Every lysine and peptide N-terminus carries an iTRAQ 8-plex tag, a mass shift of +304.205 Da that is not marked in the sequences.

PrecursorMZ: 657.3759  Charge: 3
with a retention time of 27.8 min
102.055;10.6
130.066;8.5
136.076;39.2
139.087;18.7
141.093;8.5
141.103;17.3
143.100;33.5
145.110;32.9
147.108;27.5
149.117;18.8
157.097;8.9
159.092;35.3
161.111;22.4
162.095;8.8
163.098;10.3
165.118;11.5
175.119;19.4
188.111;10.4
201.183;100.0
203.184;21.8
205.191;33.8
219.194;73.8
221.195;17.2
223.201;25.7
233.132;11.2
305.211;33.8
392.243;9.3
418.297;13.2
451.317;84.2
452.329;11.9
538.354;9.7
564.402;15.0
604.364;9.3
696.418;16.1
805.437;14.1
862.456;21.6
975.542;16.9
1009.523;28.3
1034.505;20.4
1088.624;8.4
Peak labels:
451.317  y(1)
159.092  imm(W)
305.211  whole tag
862.456  b(6)
975.542  b(7)
696.418  y(4)
805.437  b(5)
538.354  y(2)
392.243  b(1)
1088.624  b(8)
Potential peptides:
- SVQADGLLWGTSK (0.99)
Mods: only the fixed ones; Molecular formula: C74[13C]14H144N22[15N]2O26; Calculated monoisotopic mass: 1969.1094 Da; Precursor error: -1.8 ppm; Explained intensity: 27%; Cleavages seen: 8 of 12; Residues whose order the peaks leave open: V2-D5, G10-T11

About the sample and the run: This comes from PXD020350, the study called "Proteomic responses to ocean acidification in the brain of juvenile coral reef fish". The sample was sourced from Acanthochromis polyacanthus. The sample: material: whole brain; time: juvenile, 5 weeks old; extract: protein, tryptic peptides, SCX fractionated; mixed channels: control and elevated CO2 (short-term, long-term, inter-generational) for sensitive and tolerant parental phenotypes. Proteins were subjected to digestion with trypsin. Instrument = Q Exactive HF.